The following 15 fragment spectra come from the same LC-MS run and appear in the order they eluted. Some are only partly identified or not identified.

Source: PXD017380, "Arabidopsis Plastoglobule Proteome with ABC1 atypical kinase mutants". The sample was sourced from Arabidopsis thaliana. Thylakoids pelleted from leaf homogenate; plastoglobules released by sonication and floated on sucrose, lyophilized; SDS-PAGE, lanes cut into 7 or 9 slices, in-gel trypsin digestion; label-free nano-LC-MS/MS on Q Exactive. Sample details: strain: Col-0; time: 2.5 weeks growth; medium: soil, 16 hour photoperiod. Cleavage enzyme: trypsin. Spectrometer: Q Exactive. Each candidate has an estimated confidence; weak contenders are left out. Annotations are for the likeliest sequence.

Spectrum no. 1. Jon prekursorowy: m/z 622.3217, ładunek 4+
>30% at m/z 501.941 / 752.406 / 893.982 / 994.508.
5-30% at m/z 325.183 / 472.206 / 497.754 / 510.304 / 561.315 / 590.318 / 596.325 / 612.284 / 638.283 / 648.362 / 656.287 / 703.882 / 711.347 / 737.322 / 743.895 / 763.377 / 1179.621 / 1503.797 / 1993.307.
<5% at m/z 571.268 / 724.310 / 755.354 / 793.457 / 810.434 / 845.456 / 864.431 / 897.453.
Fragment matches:
- y_5, 612.284
- y_6 +V, 711.347
- y_7 +V, 810.434
- y_8 +S, 897.453
- y_9 +P, 994.508
- y_9(2+), 497.754
- y_11 +GK, 1179.621
- y_11(2+), 590.318
- y_13(2+) +NI, 703.882
- y_14 +P, 1503.797
- y_14(2+), 752.406
- y_14(3+), 501.941
- y_16(2+) +SV, 845.456
- y_17(2+) +P, 893.982
- y_17(3+), 596.325
- b_6, 571.268
- y_14-17(2+), 743.895
- internal-PSSAE, 472.206
- internal-PNIGK, 510.304
Leading candidate: LDPSSAEPSVPNIGKPSVVNHEGR
Confidence in the match: fairly high, 90%
Chemical formula: C106H172N32O37 | Monoisotopic mass: 2485.2561 Da | Cleavages seen: 11 of 23 | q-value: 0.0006

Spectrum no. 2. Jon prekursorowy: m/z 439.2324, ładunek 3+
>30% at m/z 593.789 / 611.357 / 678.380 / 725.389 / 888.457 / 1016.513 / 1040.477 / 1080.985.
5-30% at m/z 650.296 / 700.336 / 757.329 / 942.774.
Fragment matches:
- y_5, 611.357
- y_6 +N, 725.389
- y_7 +Y, 888.457
- y_9 +GA, 1016.513
Leading candidate: IWGAYNDHVLK
Confidence in the match: fairly high, 90%
Chemical formula: C62H90N16O16 | Monoisotopic mass: 1314.6721 Da | Cleavages seen: 4 of 10 | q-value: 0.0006

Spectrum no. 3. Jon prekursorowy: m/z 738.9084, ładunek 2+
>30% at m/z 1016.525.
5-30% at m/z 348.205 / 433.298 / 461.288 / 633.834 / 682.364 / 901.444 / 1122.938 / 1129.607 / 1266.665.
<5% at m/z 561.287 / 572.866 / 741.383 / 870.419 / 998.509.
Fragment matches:
- y_5, 561.287
- y_10, 1016.525
- y_11 +L, 1129.607
- y_12 +H, 1266.665
- y_12(2+), 633.834
- y_13(2+) +P, 682.364
- b_3 +LPH, 348.205
- b_4 +L, 461.288
- y_10-18, 998.509
Leading candidate: LPHLPGTSIEGVEK
Confidence in the match: fairly high, 90%
Chemical formula: C66H109N17O21 | Monoisotopic mass: 1475.7984 Da | Cleavages seen: 5 of 13 | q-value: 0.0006

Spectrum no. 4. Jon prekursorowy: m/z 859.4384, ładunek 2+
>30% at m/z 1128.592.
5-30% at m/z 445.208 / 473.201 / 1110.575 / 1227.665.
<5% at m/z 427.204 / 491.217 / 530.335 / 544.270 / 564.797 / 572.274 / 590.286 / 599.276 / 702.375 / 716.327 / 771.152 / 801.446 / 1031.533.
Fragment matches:
- y_5, 530.335
- y_7 +GD, 702.375
- y_8 +V, 801.446
- y_10 +TE, 1031.533
- y_11 +P, 1128.592
- y_11(2+), 564.797
- y_12 +V, 1227.665
- b_4, 491.217
- b_5 +V, 590.286
- y_11-18, 1110.575
- b_4-18, 473.201
- b_5-18, 572.274
Leading candidate: EPTYVPTEVGDINGVK
Confidence in the match: fairly high, 90%
Chemical formula: C76H120N18O27 | Monoisotopic mass: 1716.8570 Da | Cleavages seen: 6 of 15 | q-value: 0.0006

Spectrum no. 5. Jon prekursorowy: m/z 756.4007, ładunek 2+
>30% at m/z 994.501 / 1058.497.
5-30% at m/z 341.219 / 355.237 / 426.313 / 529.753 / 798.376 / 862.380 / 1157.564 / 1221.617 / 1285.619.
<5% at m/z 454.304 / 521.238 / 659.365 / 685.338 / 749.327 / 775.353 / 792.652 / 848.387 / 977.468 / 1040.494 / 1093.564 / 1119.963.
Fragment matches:
- y_6, 775.353
- y_7 +S, 862.380
- y_9 +PV, 1058.497
- y_9(2+), 529.753
- y_10 +V, 1157.564
- y_12 +GA, 1285.619
- b_4, 355.237
- b_5 +V, 454.304
- y_7-64, 798.376
- y_9-64, 994.501
- y_9-18, 1040.494
- y_9-17(2+), 521.238
- y_10-64, 1093.564
- internal-IGAV, 341.219
Leading candidate: IIGAVPVSGM[Oxidation]NFYK
Confidence in the match: fairly high, 90%
Chemical formula: C70H110N16O19S | Monoisotopic mass: 1510.7854 Da | Cleavages seen: 5 of 13 | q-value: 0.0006

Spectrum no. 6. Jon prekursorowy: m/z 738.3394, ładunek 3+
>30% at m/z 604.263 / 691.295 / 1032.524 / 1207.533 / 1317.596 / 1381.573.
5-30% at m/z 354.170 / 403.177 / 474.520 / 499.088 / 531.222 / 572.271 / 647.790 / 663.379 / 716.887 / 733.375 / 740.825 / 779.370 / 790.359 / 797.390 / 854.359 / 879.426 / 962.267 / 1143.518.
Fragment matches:
- y_5, 691.295
- y_6 +Y, 854.359
- y_9 +PQQ, 1207.533
- y_9(2+), 604.263
- y_10(2+) +S, 647.790
- y_11 +S, 1381.573
- y_12(2+) +V, 740.825
- y_13(2+) +L, 797.390
- y_6-64, 790.359
- y_9-64(2+), 572.271
- y_11-64, 1317.596
- b_5-18, 531.222
Leading candidate: EFSGQALVSSPQQYMEM[Oxidation]HK
Confidence in the match: medium, 80%
Alternatives: EFSGQALVSSPQQYM[Oxidation]EMHK - very low, 10%
Positional isomers that this scan does not fully resolve.

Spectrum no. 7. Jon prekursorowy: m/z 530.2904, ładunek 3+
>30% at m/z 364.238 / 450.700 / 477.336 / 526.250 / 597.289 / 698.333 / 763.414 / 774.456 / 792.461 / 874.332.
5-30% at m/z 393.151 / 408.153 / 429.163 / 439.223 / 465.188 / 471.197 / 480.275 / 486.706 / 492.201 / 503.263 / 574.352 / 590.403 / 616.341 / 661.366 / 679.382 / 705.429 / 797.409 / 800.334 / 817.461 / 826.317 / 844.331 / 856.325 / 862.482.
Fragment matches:
- y_3 +YEK, 439.223
- y_4 +S, 526.250
- y_5 +A, 597.289
- y_6 +T, 698.333
- y_7 +V, 797.409
- b_3 +LHI, 364.238
- b_5 +LI, 590.403
- b_6 +D, 705.429
- b_7 +S, 792.461
- b_7-18, 774.456
Leading candidate: LHILIDSVTASYEK
Confidence in the match: high, 99%
Chemical formula: C72H117N17O23 | Monoisotopic mass: 1587.8508 Da | Cleavages seen: 8 of 13 | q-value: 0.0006

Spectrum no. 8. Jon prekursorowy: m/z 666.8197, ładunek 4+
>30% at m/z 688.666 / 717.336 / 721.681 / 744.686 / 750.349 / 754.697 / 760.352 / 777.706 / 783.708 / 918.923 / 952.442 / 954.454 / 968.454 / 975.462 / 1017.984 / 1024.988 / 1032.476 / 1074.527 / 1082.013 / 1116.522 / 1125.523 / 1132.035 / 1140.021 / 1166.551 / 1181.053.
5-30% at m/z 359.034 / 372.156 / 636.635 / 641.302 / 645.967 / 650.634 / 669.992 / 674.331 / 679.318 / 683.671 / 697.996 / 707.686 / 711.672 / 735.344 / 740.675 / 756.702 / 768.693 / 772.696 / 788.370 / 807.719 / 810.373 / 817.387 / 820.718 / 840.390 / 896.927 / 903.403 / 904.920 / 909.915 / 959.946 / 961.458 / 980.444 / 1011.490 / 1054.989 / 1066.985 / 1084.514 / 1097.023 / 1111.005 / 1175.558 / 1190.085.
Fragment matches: -
Leading candidate: unassigned

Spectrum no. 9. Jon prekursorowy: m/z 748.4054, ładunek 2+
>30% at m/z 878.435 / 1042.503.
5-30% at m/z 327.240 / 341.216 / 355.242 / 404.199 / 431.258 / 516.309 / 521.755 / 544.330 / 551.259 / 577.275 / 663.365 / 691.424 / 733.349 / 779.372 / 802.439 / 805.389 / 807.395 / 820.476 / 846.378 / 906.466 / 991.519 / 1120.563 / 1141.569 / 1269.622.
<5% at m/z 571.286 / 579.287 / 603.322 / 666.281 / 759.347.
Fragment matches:
- y_4, 571.286
- y_6 +GM, 759.347
- y_7 +S, 846.378
- y_9 +PV, 1042.503
- y_9(2+), 521.755
- y_10 +V, 1141.569
- y_12 +GA, 1269.622
- internal-IGAV, 341.216
Leading candidate: IIGAVPVSGMNFYK
Confidence in the match: fairly high, 90%
Chemical formula: C70H110N16O18S | Monoisotopic mass: 1494.7905 Da | Cleavages seen: 6 of 13 | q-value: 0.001

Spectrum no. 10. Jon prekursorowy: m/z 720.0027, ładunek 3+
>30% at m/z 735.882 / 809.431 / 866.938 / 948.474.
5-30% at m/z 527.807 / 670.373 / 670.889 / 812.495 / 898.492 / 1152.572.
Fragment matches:
- y_8, 898.492
- y_9(2+) +R, 527.807
- y_12(2+) +AVD, 670.373
- y_13(2+) +M, 735.882
- y_14(2+) +F, 809.431
- y_15(2+) +D, 866.938
- y_16(2+) +Y, 948.474
Leading candidate: DM[Oxidation]YDFMAVDRPSTPLIDR
Confidence in the match: fairly high, 90%
Chemical formula: C93H144N24O31S2 | Monoisotopic mass: 2156.9871 Da | Cleavages seen: 7 of 17 | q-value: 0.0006

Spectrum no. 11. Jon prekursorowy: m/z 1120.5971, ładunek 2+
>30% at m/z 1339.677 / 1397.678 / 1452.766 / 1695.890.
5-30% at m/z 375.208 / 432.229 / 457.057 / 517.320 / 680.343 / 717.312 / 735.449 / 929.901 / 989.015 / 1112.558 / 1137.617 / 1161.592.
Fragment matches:
- y_6, 735.449
- y_10, 1137.617
- y_12 +SD, 1339.677
- y_13 +L, 1452.766
- y_16 +GSV, 1695.890
- b_3 +FVQ, 375.208
- b_4 +G, 432.229
- y_19-17(2+), 989.015
Leading candidate: FVQGLGSVLSDSSLDKEFIAK
Confidence in the match: fairly high, 90%
Chemical formula: C101H162N24O33 | Monoisotopic mass: 2239.1736 Da | Cleavages seen: 7 of 20 | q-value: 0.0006

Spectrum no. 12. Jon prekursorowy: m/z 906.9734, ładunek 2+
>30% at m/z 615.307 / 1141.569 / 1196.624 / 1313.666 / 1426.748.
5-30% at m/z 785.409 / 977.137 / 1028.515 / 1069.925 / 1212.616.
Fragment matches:
- y_5, 615.307
- y_7 +AV, 785.409
- y_10 +LQD, 1141.569
- y_11 +A, 1212.616
- y_12 +T, 1313.666
- y_13 +L, 1426.748
- b_10, 1028.515
Leading candidate: GETVLTALQDAVPEDVR
Confidence in the match: fairly high, 90%
Chemical formula: C77H129N21O29 | Monoisotopic mass: 1811.9265 Da | Cleavages seen: 6 of 16 | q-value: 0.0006

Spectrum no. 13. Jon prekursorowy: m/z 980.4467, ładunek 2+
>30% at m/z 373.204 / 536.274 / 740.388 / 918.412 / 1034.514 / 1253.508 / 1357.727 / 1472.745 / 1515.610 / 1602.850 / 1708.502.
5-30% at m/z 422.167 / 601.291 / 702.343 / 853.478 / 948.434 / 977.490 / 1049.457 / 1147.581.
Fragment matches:
- y_5, 601.291
- y_6 +T, 702.343
- y_8 +SE, 918.412
- y_9 +M, 1049.457
- y_11 +GM[Oxidation], 1253.508
- y_13 +DF, 1515.610
Leading candidate: LAFLDFGM[Oxidation]MSETPEEAR
Confidence in the match: fairly high, 85%
Chemical formula: C85H130N20O29S2 | Monoisotopic mass: 1958.8754 Da | Cleavages seen: 6 of 16 | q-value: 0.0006

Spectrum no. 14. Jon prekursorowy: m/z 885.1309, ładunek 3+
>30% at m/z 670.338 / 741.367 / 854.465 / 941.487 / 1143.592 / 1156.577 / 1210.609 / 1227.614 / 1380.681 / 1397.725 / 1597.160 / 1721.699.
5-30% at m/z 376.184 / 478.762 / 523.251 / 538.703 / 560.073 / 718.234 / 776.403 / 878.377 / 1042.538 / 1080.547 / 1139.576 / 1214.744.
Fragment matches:
- y_5, 670.338
- y_6 +A, 741.367
- y_7 +L, 854.465
- y_8 +S, 941.487
- y_9 +T, 1042.538
- y_10 +N, 1156.577
- y_11 +A, 1227.614
- y_13 +GL, 1397.725
- b_7, 776.403
- b_11, 1143.592
- y_10-17, 1139.576
- y_11-17, 1210.609
- y_13-17, 1380.681
Leading candidate: VLTGQYNPVNGIGLANTSLAFFSNR
Confidence in the match: fairly high, 90%
Chemical formula: C119H185N33O36 | Monoisotopic mass: 2652.3660 Da | Cleavages seen: 10 of 24 | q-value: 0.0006

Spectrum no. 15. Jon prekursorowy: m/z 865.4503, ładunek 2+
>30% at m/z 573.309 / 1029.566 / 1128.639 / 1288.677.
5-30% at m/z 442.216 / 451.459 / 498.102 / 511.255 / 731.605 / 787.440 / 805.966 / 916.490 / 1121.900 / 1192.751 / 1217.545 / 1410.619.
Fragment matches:
- y_7, 573.309
- y_9 +TL, 787.440
- y_10 +E, 916.490
- y_11 +L, 1029.566
- y_12 +V, 1128.639
- y_13 +C[Carbamidomethyl], 1288.677
Leading candidate: VDVQC[Carbamidomethyl]VLETLGGGLGGR
Confidence in the match: fairly high, 90%
Chemical formula: C72H124N22O25S | Monoisotopic mass: 1728.8829 Da | Cleavages seen: 6 of 16 | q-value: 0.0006